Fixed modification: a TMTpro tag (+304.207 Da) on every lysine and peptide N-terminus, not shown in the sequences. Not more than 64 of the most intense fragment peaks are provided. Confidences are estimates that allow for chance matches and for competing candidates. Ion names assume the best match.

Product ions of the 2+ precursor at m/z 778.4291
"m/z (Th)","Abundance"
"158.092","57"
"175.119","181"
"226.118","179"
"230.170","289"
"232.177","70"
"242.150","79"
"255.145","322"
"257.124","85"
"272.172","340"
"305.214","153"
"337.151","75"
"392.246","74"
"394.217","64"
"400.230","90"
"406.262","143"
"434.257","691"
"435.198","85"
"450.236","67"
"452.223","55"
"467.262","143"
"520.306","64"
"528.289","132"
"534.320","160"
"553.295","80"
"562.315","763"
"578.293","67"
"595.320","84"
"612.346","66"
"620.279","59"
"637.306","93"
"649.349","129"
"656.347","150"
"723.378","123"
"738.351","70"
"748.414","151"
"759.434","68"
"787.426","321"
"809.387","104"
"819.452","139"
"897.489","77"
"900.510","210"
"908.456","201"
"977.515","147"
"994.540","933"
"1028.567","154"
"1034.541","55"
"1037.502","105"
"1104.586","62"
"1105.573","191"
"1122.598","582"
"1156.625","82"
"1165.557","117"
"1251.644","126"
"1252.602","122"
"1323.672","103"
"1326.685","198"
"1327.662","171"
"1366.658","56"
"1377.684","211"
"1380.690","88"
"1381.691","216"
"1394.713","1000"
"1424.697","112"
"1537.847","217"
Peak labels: y1 +R (175.119); y2 +P (272.172); y3 +Q (400.230); y4 +Q (528.289); y5 +Q (656.347); y7 +QL (897.489); y8 +P (994.540); y9 +Q (1122.598); b1 +E (434.257); b2 +Q (562.315); b4 +PQ (787.426); b5 +L (900.510); b6 +Q (1028.567); b7 +Q (1156.625); y1-NH3 (158.092); y2-NH3 (255.145); y8-NH3 (977.515); y9-NH3 (1105.573); y9-NH3(2+) (553.295); a1 (406.262); a2 (534.320); a4 (759.434); int(QP) (226.118); int(QL) (242.150); int(QQ) (257.124); int(QPQL) (467.262); int(PQLQQ) (595.320); int(PQLQQQ) (723.378); whole tag (305.214)
Possible identities:
  EQPQLQQQPR | confident
Modified residues: only the fixed ones
Calculated mass: 1554.8439 Da
Error: -0.2 ppm
Share of listed intensity explained: 58%
Bond coverage: 9 of 9
Protein: Hydroxysteroid dehydrogenase-like protein 2 (Hsdl2, Q2TPA8)
Residues: 351-360
Species: Mus musculus

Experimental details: The sample is from Mus musculus. Sample conditions: strain: C57BL/6J; genotype: wild type; mixed in run: ages 6, 15, 24 and 30 months. Enzyme used for proteolysis: trypsin. Instrument used: Orbitrap Fusion Lumos.